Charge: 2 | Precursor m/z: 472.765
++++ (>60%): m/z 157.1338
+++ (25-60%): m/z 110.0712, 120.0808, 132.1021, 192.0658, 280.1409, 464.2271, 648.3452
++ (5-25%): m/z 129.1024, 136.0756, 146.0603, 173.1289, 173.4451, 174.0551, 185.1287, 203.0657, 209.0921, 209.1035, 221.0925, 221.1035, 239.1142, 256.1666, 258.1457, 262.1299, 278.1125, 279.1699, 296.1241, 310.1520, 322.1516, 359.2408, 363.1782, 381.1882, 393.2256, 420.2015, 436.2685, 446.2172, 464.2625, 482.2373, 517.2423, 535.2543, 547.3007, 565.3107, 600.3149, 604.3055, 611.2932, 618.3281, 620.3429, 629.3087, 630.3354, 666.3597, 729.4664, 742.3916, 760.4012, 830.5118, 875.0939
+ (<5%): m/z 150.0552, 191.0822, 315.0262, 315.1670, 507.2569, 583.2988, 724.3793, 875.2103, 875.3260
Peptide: ALAAHTTFL
Est. probability: 0.99
Not ruled out: -
PTMs: none
Theoretical neutral mass: 943.5127 Da
Bond coverage: 7 of 8
From protein: Tumor protein p53-inducible nuclear protein 1 (TP53INP1, Q96A56)
Species: Homo sapiens
Residues whose order the peaks leave open: A1-L2
Peak identities: a2 at 157.13, imm(F) at 120.08, imm(H) at 110.07, b7-H2O at 648.35, internal AAH at 280.14, y1 at 132.10, b2 at 185.13, internal AAHT at 381.19, y7-H2O at 742.39, y2 at 279.17, internal HT at 239.11, y5-H2O at 600.31, internal AH at 209.10, b5 at 464.26, a5 at 436.27, y7 at 760.40, b6-H2O at 547.30, internal HT-H2O at 221.10, b7 at 666.36, y5 at 618.33, b6 at 565.31, b3 at 256.17, internal AHT at 310.15, internal LAAH at 393.23

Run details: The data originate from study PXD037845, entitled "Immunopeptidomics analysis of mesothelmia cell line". Sample: Homo sapiens. Prep note: protease digestion skipped. Instrument of acquisition: Orbitrap Fusion.